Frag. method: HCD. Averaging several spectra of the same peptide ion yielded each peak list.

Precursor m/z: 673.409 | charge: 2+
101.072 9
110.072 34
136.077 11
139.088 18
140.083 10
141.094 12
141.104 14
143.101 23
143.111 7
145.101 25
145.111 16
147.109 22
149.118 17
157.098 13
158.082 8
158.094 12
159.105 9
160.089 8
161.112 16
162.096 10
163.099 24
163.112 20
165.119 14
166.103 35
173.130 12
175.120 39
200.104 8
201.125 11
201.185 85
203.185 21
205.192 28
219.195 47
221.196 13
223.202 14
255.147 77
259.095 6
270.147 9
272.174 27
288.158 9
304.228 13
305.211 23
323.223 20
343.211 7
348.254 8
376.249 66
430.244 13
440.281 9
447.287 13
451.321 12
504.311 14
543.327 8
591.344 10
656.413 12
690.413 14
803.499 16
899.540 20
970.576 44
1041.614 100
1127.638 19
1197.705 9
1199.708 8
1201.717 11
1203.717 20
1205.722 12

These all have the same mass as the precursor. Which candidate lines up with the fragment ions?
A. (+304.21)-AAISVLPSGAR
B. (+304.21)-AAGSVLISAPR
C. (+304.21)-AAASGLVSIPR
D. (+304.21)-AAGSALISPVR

(+304.21)-AAGSVLISAPR, option B.

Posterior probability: 99%
Explained peaks: {"158.094": "y1-NH3", "175.120": "y1", "255.147": "y2-NH3", "272.174": "y2", "305.211": "whole tag", "343.211": "y3", "348.254": "a1", "376.249": "b1", "430.244": "y4", "447.287": "b2", "504.311": "b3", "543.327": "y5", "591.344": "b4", "656.413": "y6", "690.413": "b5", "803.499": "b6", "899.540": "y9", "970.576": "y10"}